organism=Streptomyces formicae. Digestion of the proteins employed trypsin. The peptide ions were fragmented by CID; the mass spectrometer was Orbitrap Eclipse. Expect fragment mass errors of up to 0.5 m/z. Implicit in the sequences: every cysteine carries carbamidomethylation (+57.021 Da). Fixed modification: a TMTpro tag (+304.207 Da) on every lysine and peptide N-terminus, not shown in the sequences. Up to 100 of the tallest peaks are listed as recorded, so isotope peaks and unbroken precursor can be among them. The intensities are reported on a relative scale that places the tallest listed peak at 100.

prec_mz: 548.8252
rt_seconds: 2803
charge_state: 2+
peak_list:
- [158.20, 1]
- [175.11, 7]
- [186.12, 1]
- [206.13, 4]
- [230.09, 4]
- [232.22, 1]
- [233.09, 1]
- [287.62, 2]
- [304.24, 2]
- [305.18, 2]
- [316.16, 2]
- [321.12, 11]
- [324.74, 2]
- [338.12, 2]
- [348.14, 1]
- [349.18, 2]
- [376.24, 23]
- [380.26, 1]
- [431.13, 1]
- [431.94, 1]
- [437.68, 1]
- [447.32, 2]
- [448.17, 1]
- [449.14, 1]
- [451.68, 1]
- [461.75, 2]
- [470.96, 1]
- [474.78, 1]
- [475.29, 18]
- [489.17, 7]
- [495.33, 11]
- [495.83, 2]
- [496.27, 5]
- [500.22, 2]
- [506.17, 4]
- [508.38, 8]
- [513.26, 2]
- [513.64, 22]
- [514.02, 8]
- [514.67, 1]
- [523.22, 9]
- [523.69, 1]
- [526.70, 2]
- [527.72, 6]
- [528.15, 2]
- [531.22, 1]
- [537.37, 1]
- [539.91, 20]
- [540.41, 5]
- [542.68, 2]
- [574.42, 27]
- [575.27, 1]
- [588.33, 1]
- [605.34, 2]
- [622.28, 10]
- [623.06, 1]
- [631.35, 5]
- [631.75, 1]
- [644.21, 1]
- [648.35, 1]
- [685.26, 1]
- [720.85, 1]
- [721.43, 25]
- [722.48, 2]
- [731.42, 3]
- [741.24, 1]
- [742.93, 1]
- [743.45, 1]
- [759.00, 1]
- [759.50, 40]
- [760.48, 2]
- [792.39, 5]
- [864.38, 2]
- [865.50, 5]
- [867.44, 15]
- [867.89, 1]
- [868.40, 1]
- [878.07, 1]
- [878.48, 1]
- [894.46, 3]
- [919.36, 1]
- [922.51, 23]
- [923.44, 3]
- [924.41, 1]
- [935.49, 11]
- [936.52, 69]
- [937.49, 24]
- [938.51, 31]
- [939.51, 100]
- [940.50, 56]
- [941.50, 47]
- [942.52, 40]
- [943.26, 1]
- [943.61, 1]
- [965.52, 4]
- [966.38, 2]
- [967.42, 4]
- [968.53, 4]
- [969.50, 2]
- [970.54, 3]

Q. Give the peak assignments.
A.
175.11  y1
321.12  y2-NH3
376.24  b1
475.29  b2
506.17  y4-NH3
523.22  y4
539.91  p-H2O²⁺
574.42  b3
575.27  b3 isotope
622.28  y5
631.35  b4
721.43  y6
722.48  y6 isotope
731.42  a5
759.50  b5
760.48  b5 isotope
894.46  a6
922.51  b6
923.44  b6 isotope

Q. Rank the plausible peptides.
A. AVVGQYR - 0.99

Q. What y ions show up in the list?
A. y1, y4, y5 and y6.

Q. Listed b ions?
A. b1, b2, b3, b4, b5 and b6.

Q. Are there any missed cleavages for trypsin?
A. None.

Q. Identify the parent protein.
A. Leucine--tRNA ligase (leuS, A0A291Q861), residues 777 to 783.